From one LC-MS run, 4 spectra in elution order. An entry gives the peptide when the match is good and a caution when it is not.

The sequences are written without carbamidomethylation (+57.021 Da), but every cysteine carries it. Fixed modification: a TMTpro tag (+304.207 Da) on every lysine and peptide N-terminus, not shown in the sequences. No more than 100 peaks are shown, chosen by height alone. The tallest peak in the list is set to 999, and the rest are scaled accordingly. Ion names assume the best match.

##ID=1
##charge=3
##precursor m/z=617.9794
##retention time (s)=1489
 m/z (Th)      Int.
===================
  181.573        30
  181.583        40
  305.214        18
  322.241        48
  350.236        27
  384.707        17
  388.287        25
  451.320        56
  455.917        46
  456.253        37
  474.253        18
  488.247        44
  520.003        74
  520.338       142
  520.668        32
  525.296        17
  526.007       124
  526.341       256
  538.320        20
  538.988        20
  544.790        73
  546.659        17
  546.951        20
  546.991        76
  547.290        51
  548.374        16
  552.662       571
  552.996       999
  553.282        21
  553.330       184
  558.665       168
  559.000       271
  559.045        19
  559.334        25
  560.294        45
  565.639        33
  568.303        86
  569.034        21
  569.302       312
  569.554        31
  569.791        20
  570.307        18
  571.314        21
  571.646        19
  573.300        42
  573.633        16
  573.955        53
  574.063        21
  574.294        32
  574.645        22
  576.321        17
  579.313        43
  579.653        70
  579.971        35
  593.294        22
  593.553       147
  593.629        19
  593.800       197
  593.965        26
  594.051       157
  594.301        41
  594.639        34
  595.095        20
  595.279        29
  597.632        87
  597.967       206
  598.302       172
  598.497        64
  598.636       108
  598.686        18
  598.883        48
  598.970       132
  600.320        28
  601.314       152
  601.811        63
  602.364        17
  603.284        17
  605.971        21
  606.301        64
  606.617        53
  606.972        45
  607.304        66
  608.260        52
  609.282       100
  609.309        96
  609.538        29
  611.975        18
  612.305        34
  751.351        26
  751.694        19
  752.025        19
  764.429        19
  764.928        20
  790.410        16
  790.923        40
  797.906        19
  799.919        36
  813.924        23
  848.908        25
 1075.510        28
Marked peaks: none made
Hits: no peptide assigned

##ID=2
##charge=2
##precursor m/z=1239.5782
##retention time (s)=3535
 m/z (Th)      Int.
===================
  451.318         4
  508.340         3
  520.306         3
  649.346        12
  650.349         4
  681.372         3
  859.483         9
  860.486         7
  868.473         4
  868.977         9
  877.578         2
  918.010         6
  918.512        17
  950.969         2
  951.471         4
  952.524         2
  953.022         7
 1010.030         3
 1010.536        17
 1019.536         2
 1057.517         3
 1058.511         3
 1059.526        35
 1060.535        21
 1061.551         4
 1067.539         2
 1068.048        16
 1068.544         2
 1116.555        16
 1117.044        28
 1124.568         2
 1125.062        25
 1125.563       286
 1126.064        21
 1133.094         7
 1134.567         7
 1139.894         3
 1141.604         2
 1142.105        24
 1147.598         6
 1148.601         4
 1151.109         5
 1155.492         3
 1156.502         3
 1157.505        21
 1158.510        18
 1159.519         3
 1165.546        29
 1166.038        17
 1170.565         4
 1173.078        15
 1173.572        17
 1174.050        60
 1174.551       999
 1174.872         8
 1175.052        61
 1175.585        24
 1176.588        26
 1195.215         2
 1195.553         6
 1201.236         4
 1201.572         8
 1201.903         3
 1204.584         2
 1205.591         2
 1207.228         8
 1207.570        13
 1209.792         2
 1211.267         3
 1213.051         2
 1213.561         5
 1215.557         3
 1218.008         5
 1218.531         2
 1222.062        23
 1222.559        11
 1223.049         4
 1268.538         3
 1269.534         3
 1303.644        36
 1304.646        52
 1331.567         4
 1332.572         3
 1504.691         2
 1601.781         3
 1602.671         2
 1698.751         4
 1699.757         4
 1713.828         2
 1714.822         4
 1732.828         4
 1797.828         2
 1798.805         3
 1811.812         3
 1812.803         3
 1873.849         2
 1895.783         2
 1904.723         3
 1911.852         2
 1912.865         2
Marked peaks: none made
Hits: unassigned

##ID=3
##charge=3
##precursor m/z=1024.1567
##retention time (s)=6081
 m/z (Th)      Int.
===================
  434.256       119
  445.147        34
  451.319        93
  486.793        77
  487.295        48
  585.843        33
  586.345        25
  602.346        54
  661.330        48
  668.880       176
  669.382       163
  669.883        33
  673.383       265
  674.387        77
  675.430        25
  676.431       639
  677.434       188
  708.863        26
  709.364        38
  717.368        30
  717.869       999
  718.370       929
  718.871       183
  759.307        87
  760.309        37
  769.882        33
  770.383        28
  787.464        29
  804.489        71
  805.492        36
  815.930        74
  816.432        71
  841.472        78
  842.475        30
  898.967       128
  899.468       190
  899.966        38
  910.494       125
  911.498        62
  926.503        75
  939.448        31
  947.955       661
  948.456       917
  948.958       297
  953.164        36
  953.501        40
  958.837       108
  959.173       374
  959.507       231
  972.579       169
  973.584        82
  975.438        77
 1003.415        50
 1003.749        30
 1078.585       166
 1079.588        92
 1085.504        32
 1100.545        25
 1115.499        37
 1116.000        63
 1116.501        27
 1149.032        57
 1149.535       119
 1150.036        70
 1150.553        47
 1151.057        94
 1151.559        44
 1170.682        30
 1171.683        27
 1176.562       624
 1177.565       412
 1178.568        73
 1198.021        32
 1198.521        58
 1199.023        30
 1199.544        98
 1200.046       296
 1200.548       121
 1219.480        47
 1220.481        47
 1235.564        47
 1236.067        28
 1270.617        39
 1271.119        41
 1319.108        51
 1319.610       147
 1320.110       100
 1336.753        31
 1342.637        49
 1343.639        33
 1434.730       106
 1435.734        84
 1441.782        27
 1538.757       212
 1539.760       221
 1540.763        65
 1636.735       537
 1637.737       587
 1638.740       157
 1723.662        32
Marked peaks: none made
Hits: no reliable match

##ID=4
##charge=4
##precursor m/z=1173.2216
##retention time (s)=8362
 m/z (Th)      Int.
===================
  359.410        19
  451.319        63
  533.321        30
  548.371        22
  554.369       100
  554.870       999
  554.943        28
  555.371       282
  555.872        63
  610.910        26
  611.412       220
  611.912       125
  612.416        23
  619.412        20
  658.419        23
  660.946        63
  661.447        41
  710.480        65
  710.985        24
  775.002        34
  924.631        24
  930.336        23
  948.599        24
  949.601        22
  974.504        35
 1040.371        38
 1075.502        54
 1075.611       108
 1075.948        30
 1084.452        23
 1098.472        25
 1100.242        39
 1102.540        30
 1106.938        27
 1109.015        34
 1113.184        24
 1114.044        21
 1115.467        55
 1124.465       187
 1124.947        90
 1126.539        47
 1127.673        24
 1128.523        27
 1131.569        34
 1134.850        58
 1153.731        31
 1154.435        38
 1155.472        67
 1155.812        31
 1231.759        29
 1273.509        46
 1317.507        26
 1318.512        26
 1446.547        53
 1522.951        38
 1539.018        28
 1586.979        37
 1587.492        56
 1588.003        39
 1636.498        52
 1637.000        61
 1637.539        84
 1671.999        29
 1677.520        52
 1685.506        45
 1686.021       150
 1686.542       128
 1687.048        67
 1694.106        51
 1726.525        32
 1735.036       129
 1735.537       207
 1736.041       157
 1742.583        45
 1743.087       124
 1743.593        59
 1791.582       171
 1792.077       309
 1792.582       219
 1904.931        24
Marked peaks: none made
Hits: no peptide assigned

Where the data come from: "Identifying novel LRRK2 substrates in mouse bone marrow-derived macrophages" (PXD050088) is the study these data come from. The material is from Mus musculus. Experimental condition: material: bone marrow-derived macrophages. Enzyme used for proteolysis: trypsin. Note that the data were acquired on Orbitrap Eclipse with CID fragmentation.